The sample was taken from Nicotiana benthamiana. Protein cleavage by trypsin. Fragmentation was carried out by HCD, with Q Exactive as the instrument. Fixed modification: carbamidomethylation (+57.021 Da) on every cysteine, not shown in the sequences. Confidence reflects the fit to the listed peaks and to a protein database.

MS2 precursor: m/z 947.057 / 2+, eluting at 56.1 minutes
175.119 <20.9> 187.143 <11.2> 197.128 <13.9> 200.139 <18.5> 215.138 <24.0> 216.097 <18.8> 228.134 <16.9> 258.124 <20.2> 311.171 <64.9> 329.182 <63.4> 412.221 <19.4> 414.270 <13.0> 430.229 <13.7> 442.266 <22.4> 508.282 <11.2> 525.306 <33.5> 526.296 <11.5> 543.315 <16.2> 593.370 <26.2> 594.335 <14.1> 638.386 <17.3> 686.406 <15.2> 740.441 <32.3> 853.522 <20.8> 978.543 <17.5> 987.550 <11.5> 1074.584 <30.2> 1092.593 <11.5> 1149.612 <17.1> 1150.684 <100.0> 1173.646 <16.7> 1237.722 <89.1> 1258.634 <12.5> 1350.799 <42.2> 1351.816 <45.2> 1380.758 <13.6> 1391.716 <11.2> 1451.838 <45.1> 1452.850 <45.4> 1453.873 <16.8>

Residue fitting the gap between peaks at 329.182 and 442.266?
Measured gap 113.084 versus residue mass 113.084: a match to leucine or isoleucine (L/I).

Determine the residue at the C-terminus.
Lysine, i.e. K.

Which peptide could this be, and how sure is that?
ITNLTLSPSIIFGYLLK, probability 99%

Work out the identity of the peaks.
{"y5": 593.370, "y6": 740.441, "y7": 853.522, "y10": 1150.684, "y11": 1237.722, "y12": 1350.799, "y13": 1451.838, "b2": 215.138, "b3": 329.182, "b4": 442.266, "b5": 543.315, "b2-H2O": 197.128, "b3-H2O": 311.171, "b5-H2O": 525.306, "b5-NH3": 526.296, "b6-H2O": 638.386, "a2": 187.143, "a4": 414.270, "int NL-CO": 200.139, "int TN": 216.097, "int NL": 228.134, "int TNLT": 430.229, "y13 isotope": 1452.850}

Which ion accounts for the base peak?
That peak, m/z 1150.684, is y10: the last 10 residues (PSIIFGYLLK), charge 1+.